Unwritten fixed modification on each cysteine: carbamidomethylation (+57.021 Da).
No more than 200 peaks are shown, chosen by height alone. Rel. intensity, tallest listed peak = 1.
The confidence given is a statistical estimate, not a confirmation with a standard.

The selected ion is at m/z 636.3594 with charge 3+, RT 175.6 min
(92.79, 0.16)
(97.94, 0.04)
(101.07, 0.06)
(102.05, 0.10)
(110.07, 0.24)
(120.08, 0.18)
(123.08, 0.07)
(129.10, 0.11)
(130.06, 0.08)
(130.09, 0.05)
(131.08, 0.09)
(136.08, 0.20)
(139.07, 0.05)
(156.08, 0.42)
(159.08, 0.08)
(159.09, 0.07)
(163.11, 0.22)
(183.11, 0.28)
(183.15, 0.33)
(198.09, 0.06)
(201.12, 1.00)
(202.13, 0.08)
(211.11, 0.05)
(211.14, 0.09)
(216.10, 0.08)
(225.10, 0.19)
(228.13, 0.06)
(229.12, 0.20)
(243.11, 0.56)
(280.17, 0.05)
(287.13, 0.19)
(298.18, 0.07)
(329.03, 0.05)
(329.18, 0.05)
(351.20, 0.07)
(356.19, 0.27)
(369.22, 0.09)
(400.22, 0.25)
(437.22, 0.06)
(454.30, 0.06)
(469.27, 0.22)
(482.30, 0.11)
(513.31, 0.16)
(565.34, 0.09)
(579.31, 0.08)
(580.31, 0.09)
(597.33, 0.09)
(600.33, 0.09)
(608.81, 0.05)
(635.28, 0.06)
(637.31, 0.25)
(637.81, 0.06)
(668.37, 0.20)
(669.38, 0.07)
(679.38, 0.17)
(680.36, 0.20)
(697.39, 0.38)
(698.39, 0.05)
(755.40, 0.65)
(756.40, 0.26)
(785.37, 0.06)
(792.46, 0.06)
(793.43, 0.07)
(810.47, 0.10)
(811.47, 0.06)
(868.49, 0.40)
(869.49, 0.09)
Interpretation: EVPLSALTNILSAQLISH picked at isotope +1
How sure: highly likely
Mods: none | Formula: C85H144N22O27 | Intensity explained: 66% | Bond coverage: 9 of 17 | From protein: Plasminogen activator inhibitor 1 (SERPINE1, P05121) | Protein positions: 267-284 | Protein's organism: Homo sapiens | Neutral mass: 1906.056 Da (M+1 peak)
Matched peaks:
101.07,immonium Q
102.05,a1
110.07,immonium H
131.08,SA-CO internal
156.08,y1
159.08,SA internal
183.15,PL-CO internal
198.09,TN-H2O internal
201.12,a2
202.13,a2 13C
211.11,b2-H2O
211.14,PL internal
216.10,TN internal
225.10,y2-H2O
228.13,NI internal
229.12,b2
243.11,y2
287.13,SAQ internal
298.18,a3
329.18,LTN internal
356.19,y3
369.22,PLSA internal
400.22,ALTN internal
469.27,y4
482.30,PLSAL internal
579.31,b6-H2O
580.31,y5-NH3
597.33,b6
668.37,y6
669.38,y6 13C
755.40,y7
756.40,y7 13C
793.43,b8-H2O
868.49,y8
869.49,y8 13C

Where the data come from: The material is from Homo sapiens. The peptide ions were fragmented by HCD.